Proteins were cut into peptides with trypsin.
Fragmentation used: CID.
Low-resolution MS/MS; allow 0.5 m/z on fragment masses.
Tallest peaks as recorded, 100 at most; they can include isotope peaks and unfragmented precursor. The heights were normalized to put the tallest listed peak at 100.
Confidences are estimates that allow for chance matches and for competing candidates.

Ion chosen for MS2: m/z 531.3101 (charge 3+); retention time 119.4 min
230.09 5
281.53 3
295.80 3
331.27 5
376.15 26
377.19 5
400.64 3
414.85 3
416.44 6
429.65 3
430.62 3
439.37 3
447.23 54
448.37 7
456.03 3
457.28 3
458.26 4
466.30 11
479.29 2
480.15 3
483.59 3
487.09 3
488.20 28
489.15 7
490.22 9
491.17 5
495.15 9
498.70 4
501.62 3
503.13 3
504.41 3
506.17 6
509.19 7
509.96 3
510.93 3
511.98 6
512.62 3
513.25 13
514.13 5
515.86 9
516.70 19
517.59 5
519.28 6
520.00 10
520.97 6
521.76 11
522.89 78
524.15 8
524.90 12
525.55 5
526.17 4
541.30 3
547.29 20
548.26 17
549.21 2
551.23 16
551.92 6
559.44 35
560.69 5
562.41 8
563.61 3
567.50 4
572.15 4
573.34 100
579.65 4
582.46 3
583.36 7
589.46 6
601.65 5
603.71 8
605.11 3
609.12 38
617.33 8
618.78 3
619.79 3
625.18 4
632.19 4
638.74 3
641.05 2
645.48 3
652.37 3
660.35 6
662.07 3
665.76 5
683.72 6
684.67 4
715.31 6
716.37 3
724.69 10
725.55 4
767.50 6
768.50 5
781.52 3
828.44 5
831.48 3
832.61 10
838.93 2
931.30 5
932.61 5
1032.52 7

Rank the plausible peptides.
[TMT6plex]-DLEQLM[Oxidation]GIAK[TMT6plex]
Conf.: near certain

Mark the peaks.
376.15 y1; 377.19 y1 iso1; 447.23 y2; 448.37 y2 iso1; 458.26 b2; 488.20 b6++; 516.70 b7++; 573.34 b8++; 609.12 b9++; 617.33 y4; 715.31 b4; 716.37 b4 iso1; 828.44 b5; 1032.52 b7

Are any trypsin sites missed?
Missed sites: 0.

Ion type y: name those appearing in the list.
y1, y2 and y4.

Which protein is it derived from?
Sodium/calcium exchanger 2 (Slc8a2, Q8K596, Mus musculus), residues 330 to 339; number of other genes with the same peptide: 1.